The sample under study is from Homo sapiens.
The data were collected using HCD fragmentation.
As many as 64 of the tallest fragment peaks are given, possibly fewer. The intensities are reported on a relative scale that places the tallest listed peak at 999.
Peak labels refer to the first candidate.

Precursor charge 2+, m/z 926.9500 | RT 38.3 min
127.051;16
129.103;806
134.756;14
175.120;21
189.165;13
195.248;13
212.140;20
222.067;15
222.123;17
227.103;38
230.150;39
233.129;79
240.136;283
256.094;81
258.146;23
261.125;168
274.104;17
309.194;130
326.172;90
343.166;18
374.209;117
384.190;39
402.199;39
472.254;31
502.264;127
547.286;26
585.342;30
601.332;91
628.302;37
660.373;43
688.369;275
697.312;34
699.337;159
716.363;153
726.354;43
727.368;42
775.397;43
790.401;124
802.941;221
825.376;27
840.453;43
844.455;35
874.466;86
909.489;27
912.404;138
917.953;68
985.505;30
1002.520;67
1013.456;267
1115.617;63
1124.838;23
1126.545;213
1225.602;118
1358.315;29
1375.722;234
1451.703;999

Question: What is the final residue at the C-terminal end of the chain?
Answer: Arginine [R].

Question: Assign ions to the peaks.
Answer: 175.120 is y1 | 697.312 is y5 | 825.376 is y6 | 912.404 is y7 | 1013.456 is y8 | 1126.545 is y9 | 1225.602 is y10 | 1451.703 is y12 | 726.354 is y12 2+ | 790.401 is y13 2+ | 274.104 is b3 | 402.199 is b4 | 628.302 is b6 | 727.368 is b7 | 840.453 is b8 | 127.051 is b2-H2O | 256.094 is b3-H2O | 384.190 is b4-H2O | 374.209 is a4 | 917.953 is parent-H2O 2+ | 326.172 is int(PEV)

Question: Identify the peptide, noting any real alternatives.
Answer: GSEKPEVITSQYNNMR
Confidence: 99%

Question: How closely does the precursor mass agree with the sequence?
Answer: The calculated m/z equals 926.9465; accordingly, the error equals +3.7 ppm.